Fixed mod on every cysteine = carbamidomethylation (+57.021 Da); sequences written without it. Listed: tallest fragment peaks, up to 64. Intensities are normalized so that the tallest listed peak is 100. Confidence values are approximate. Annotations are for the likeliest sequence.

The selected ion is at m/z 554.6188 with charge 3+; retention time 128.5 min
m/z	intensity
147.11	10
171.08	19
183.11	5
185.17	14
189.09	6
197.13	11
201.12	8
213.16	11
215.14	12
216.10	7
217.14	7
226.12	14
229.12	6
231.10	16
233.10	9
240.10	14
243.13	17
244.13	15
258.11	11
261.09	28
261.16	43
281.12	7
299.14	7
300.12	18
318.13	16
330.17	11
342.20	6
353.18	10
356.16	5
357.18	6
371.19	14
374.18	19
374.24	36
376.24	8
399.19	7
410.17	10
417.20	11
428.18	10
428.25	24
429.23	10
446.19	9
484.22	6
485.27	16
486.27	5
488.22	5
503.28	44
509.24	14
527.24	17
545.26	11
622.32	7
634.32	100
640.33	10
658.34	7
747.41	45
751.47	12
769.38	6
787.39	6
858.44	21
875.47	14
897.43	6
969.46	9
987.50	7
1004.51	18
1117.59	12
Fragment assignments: y1 147.11; internal-ST-H2O 171.08; internal-VL-CO 185.17; internal-ST 189.09; internal-EV-CO 201.12; internal-VL 213.16; internal-LE-CO 215.14; b3 216.10; internal-EV 229.12; internal-TE 231.10; internal-ME-CO 233.10; internal-EQ-H2O 240.10; internal-LE 243.13; y2-NH3 244.13; internal-EQ 258.11; internal-ME 261.09; y2 261.16; b4-H2O 299.14; internal-STE-H2O 300.12; internal-STE 318.13; internal-TEV 330.17; internal-EVL 342.20; internal-LEQ-H2O 353.18; internal-IME-H2O 356.16; internal-ELN 357.18; internal-LEQ 371.19; internal-IME 374.18; y3 374.24; internal-STEV 417.20; b5-H2O 428.18; y7-H2O++ 429.23; b5 446.19; y4-H2O 485.27; internal-MELN 488.22; y4 503.28; b6-H2O 527.24; b6 545.26; y5 634.32; b7-H2O 640.33; b7 658.34; y6 747.41; b8-H2O 769.38; b8 787.39; y7-NH3 858.44; y7 875.47; b9-H2O 897.43; y8 1004.51; y9 1117.59
Peptide matches:
1. GASTEVLEQIMELNK (confidence 0.99)
Mods: none
Elemental formula: C70H120N18O26S
Theoretical neutral mass: 1660.8342 Da
Share of listed intensity explained: 83%
Bonds covered: 11 of 14
Protein: Serine--tRNA ligase (serS, Q6MRK1)
Location: 29-43
Taxon: Bdellovibrio bacteriovorus
Observed mass: 1660.835 Da
Residues whose order the peaks leave open: G1-S3, T4-E5

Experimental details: The sample: organism: Bdellovibrio bacteriovorus; material: cells; extract: whole cell extract; method: Q Exactive, HCD, 120 min gradient. For digestion, trypsin was used. How were the ions fragmented? By HCD.